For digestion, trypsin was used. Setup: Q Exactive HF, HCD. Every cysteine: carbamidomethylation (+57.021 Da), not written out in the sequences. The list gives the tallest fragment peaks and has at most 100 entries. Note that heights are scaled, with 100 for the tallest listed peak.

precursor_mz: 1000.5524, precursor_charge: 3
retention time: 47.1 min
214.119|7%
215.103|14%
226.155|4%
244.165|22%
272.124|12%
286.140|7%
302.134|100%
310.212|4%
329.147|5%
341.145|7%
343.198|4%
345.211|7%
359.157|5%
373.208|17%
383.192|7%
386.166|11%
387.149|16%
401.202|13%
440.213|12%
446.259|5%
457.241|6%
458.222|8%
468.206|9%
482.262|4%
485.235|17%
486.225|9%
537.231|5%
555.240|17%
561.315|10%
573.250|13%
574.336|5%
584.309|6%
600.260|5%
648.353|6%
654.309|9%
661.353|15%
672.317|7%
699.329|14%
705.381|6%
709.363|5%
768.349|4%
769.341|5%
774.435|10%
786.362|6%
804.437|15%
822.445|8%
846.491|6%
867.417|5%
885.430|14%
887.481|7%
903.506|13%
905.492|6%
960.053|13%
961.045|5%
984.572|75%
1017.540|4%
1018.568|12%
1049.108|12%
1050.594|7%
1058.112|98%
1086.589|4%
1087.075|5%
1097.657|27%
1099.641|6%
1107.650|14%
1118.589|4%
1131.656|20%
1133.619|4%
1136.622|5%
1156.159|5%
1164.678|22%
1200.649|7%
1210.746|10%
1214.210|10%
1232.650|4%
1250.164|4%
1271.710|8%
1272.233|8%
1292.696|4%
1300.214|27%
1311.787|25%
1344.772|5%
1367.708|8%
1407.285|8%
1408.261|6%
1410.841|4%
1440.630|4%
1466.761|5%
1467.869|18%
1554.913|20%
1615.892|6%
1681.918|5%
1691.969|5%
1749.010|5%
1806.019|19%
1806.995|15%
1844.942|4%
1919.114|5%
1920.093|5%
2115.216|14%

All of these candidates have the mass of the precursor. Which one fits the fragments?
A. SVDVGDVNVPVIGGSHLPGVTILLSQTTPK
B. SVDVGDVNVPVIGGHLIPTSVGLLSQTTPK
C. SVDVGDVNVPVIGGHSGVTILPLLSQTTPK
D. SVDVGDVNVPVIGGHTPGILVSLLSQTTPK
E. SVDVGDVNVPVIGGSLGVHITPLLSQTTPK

Answer: C
A count of matched b and y ions gives 28 for A, 28 for B, 34 for C, 28 for D and 28 for E.

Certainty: 99%
Assigned peaks:
  302.134 b3
  1058.112 y21++
  984.572 y9
  1300.214 y26++
  1097.657 y10
  1311.787 y12
  1164.678 y23++
  244.165 y2
  1554.913 y15
  1806.019 y18
  1467.869 y14
  555.240 b6-H2O
  373.208 a4
  387.149 int DVGD
  661.353 y6
  1107.650 y22++
  215.103 int VD
  2115.216 y21
  885.430 b9
  960.053 y19++
  903.506 y18++
  401.202 b4
  573.250 b6
  1049.108 y21-H2O++
  272.124 int DVG
  440.213 b5-H2O
  386.166 int GDVN
  774.435 y7
  1210.746 y11
  561.315 int PVIGGH
  1214.210 y24++
  654.309 b7-H2O
  1407.285 y28++
  1271.710 y25++
  458.222 b5
  214.119 int VN
  672.317 b7
  383.192 b4-H2O
  345.211 y3
  786.362 b8
  846.491 y16++
  1919.114 y19
  446.259 y4
  1691.969 y16
  1156.159 y23-NH3++
  867.417 b9-H2O
  769.341 b8-NH3
  1749.010 y17
  329.147 int DVN
  226.155 y2-H2O
  768.349 b8-H2O
  310.212 int PVI
  1410.841 y13